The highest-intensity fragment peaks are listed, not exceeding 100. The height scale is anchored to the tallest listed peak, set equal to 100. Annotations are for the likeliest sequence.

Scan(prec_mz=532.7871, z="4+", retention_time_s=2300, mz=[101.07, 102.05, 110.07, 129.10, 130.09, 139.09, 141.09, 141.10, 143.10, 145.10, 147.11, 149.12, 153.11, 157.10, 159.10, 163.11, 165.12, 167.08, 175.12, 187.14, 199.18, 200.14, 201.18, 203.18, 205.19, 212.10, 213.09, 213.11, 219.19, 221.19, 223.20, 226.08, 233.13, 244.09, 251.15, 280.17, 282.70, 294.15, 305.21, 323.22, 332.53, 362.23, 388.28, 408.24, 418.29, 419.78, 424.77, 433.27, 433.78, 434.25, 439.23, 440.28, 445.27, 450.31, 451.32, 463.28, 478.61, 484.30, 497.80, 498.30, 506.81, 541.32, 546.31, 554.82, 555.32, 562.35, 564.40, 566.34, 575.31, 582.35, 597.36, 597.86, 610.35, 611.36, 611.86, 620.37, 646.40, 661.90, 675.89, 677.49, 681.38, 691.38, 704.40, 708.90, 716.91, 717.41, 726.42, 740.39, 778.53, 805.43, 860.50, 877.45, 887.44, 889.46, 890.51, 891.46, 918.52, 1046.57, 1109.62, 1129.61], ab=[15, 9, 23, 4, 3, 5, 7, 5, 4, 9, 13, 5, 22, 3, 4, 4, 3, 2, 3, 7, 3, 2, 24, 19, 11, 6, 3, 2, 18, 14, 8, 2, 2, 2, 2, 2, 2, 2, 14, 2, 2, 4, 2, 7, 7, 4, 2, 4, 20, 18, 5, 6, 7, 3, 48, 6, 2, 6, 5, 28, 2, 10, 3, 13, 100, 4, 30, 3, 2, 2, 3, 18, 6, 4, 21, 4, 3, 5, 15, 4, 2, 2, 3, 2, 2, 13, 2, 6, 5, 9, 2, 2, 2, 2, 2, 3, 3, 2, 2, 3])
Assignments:
  101.07 Imm-Q
  102.05 Imm-E
  110.07 Imm-H
  305.21 tag ion
  362.23 b1
  439.23 y4++
  445.27 b2-H2O
  451.32 y1
  463.28 b2
  566.34 y2
  582.35 a3
  610.35 b3
  681.38 b4
  740.39 y3
  877.45 y4
Interpretation: [iTRAQ8plex]-GTFAQLSELHC[Propionamide]DK[iTRAQ8plex], about even
Observed mass: 2127.119 Da

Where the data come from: Source organism: Capra hircus. Proteins were subjected to digestion with trypsin. The measurements were made on Q Exactive HF.